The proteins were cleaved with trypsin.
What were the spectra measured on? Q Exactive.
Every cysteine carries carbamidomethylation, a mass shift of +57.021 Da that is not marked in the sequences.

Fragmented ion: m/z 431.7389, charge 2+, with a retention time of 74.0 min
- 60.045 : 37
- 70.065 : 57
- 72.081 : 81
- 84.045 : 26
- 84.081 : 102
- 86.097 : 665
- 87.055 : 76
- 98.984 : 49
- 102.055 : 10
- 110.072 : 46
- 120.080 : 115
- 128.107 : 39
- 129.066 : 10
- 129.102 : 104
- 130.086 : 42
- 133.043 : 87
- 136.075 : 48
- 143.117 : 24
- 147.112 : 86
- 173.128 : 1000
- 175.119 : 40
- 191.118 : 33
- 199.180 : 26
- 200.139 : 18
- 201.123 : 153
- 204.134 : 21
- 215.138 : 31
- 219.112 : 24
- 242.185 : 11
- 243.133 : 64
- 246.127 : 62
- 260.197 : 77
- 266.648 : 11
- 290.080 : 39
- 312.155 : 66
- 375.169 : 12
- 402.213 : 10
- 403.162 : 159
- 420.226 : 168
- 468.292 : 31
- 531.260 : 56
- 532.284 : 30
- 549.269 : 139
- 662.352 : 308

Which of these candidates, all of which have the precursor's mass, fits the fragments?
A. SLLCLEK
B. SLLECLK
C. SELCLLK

B, which is SLLECLK. Number of matched b and y ions: 4 for A, 6 for B and 2 for C.

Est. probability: 0.99
Interpreted peaks:
mz,ion
173.128,a2
86.097,imm L/I
662.352,y5
420.226,y3
403.162,internal-LEC
201.123,b2
549.269,y4
129.102,y1-H2O
84.081,imm K-NH3
133.043,imm C(cam)
147.112,y1
260.197,y2
243.133,internal-LE
531.260,y4-H2O
130.086,y1-NH3
290.080,internal-EC
60.045,a1
215.138,internal-LE-CO
84.045,imm E-H2O
242.185,y2-H2O
102.055,imm E
402.213,y3-H2O